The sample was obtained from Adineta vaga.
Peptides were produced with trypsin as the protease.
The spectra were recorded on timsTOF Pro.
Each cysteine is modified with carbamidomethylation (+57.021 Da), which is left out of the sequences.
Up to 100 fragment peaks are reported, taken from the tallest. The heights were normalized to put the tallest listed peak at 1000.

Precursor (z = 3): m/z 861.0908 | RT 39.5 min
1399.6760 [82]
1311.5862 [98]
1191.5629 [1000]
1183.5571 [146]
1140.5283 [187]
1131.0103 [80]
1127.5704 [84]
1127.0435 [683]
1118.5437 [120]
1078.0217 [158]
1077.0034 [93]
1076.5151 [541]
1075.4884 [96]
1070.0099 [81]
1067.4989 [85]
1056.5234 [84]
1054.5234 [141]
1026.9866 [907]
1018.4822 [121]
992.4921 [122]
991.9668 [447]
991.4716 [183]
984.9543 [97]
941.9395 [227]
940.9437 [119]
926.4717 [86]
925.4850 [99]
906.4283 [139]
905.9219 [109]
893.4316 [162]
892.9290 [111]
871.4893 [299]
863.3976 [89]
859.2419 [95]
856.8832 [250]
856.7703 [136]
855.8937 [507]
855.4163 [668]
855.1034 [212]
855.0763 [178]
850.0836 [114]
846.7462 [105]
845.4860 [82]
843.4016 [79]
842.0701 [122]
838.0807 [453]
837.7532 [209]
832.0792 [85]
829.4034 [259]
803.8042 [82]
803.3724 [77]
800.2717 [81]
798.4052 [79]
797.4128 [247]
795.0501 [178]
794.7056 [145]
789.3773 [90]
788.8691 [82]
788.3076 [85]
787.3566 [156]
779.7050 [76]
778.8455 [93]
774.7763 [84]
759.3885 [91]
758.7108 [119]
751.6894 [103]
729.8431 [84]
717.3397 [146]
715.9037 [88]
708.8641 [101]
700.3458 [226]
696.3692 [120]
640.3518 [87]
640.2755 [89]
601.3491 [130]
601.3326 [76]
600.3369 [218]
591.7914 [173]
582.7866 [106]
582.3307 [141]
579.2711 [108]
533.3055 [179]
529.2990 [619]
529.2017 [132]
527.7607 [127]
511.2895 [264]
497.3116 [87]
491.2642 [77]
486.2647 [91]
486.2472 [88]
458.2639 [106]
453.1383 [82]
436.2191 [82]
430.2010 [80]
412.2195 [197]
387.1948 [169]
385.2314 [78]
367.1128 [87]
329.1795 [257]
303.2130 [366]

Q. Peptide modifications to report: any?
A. No modifications to list.

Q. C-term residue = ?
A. Arginine (R)

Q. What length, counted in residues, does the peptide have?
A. 22 amino acid residues.

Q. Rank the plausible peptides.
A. AKETVATAVHDFEQEQTYTEKR - 99%

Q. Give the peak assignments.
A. y2 303.2130, b3 329.1795, b4-H2O 412.2195, internal KETV 458.2639, b5-H2O 511.2895, y8^2+ 527.7607, internal HDFE 529.2017, b5 529.2990, y4 533.3055, b6-H2O 582.3307, y9-H2O^2+ 582.7866, y9^2+ 591.7914, b6 600.3369, y5 696.3692, b13^2+ 700.3458, y11^2+ 729.8431, y12-NH3^2+ 778.8455, y12^2+ 787.3566, y6 797.4128, precursor-H2O^3+ 855.0763, precursor-NH3^3+ 855.4163, y13^2+ 855.8937, b9 871.4893, b16^2+ 892.9290, b16^2+ isotope 893.4316, y7 925.4850, y15^2+ 940.9437, y16^2+ 991.4716, y17-NH3^2+ 1018.4822, y17^2+ 1026.9866, y8 1054.5234, y18-H2O^2+ 1067.4989, b19^2+ 1075.4884, y18^2+ 1076.5151, y19-NH3^2+ 1118.5437, y19^2+ 1127.0435, b20-H2O^2+ 1131.0103, y20^2+ 1191.5629, b13 1399.6760